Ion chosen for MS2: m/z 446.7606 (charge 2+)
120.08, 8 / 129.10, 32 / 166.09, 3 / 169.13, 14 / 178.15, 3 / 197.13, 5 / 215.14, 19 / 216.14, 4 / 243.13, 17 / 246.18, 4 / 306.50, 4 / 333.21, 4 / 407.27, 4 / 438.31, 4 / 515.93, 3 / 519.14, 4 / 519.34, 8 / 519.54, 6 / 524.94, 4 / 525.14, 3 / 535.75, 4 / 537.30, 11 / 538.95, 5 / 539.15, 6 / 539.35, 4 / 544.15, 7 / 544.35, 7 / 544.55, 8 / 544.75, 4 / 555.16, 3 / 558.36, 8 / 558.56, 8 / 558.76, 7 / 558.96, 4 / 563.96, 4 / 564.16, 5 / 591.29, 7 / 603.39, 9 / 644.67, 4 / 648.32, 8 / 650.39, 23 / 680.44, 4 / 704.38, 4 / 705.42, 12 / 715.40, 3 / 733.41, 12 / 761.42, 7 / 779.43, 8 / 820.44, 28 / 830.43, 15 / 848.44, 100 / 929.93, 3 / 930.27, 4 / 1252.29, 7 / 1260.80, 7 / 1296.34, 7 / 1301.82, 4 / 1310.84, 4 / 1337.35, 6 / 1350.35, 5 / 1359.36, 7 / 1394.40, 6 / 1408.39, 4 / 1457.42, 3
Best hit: LELGFSKV - 0.99
Modifications: none; Molecular formula: C42H69N9O12; Precursor mass error: +0.1 ppm; Bonds covered: 5 of 7; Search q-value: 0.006; Protein match: Ribonucleoside-diphosphate reductase subunit M2 (RRM2, P31350); Taxon: Homo sapiens; Precursor neutral mass: 891.507 Da; Order not shown by the fragments: G4-F5, K7-V8
Assigned peaks: 120.08 immonium F, 215.14 a2, 243.13 b2, 246.18 y2, 333.21 y3, 537.30 y5, 650.39 y6, 761.42 y7-H2O, 779.43 y7

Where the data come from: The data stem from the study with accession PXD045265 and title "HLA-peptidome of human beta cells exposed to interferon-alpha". The sample is from Homo sapiens. Recorded for this sample: strain: ECN90 beta-cell line; material: pancreatic beta cells; treatment: interferon-alpha; fraction: even HPLC fractions pool. Digestion: none; peptides measured without protease treatment. Instrument for these spectra: Q Exactive HF.